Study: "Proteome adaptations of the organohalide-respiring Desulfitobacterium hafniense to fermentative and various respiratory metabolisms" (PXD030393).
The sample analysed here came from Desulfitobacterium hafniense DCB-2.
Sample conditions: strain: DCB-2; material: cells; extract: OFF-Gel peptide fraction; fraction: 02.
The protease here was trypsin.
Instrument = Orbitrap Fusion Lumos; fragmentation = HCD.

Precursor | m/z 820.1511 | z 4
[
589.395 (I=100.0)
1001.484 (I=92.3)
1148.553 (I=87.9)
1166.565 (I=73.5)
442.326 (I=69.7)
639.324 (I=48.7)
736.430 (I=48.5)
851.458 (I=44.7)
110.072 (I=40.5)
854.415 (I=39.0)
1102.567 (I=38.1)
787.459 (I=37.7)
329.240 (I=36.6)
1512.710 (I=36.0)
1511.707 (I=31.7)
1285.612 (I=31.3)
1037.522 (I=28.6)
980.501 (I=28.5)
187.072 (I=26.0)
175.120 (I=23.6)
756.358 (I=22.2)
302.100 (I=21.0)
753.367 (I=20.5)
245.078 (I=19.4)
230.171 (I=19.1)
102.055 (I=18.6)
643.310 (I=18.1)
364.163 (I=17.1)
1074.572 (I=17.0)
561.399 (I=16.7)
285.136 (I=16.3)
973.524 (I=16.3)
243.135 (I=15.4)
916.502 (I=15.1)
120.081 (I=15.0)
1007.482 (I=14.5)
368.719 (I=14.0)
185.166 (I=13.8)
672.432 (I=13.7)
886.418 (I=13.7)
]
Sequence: [TMT6plex]-VLFM[Oxidation]DEGEVLETGTPEHFFTNPTHER - firm, 99%
Modified residues: a TMT 6/10/11-plex tag on the N-terminus and oxidation on M4
Intensity explained: 94%
Source protein: ABC transporter related (Dhaf_1042, B8FZM8)
Residues the ladder does not order: V9-T14, P15-E16, P22-E25
Ion assignments:
- 102.055: imm. E
- 110.072: imm. H
- 120.081: imm. F
- 175.120: y1
- 187.072: int EG
- 230.171: cleaved tag
- 243.135: int LE
- 245.078: int DE
- 285.136: int HF
- 302.100: int DEG
- 329.240: b1
- 364.163: int PEH
- 442.326: b2
- 561.399: a3
- 589.395: b3
- 639.324: y5
- 643.310: y10++
- 672.432: b4-CH4SO
- 736.430: b4
- 753.367: y6
- 756.358: y12++
- 787.459: b5-CH4SO
- 851.458: b5
- 854.415: y7
- 916.502: b6-CH4SO
- 973.524: b7-CH4SO
- 980.501: b6
- 1001.484: y8
- 1037.522: b7
- 1102.567: b8-CH4SO
- 1148.553: y9
- 1166.565: b8
- 1285.612: y10
- 1511.707: y12
- 1512.710: y12 iso1